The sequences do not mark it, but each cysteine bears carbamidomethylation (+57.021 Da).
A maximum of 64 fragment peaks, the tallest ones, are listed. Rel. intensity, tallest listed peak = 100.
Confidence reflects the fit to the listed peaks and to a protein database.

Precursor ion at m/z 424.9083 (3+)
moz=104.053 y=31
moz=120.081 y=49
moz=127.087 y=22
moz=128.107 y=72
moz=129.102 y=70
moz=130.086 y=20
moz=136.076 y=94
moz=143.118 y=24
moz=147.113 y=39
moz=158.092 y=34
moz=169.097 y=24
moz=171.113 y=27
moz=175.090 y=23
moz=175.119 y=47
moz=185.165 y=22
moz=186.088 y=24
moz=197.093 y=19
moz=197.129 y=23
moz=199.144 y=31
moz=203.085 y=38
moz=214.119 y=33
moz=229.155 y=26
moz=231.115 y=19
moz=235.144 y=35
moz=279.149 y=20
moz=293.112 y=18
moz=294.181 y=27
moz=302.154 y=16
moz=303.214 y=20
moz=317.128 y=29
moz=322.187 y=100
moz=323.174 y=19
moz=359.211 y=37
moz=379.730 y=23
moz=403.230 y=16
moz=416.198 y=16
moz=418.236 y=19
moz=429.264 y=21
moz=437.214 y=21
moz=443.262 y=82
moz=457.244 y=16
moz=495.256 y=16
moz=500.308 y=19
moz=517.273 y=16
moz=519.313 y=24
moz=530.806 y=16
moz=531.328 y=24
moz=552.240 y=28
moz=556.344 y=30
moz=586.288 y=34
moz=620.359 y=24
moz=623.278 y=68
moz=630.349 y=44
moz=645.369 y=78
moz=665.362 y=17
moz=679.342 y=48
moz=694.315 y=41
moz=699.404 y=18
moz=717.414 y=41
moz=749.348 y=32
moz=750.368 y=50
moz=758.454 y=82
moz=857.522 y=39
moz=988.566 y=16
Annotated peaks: 147.113 is y1 +K, 303.214 is y2 +R, 531.328 is y4 +ID, 645.369 is y5 +N, 758.454 is y6 +I, 379.730 is y6(2+), 857.522 is y7 +V, 429.264 is y7(2+), 988.566 is y8 +M, 214.119 is b2 +VN, 416.198 is b4 +AM, 129.102 is y1-H2O, 130.086 is y1-NH3, 197.093 is b2-NH3, 302.154 is internal-AMV, 317.128 is internal-NAM, 104.053 is imm M
Suggested sequence: VNAMVINIDRK (confident, 99%)
Modified residues: none; Chemical formula: C54H97N17O16S; Theoretical neutral mass: 1271.7020 Da; Mass error: +0.8 ppm; Matched intensity: 27%; Cleavages seen: 8 of 10

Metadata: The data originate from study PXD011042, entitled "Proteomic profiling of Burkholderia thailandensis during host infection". Organisms in this study: Homo sapiens and Burkholderia thailandensis. Sample details: extract: total lysate (input); fraction: gel band 10. The enzyme used for digestion was trypsin. Note that the instrument was Q Exactive.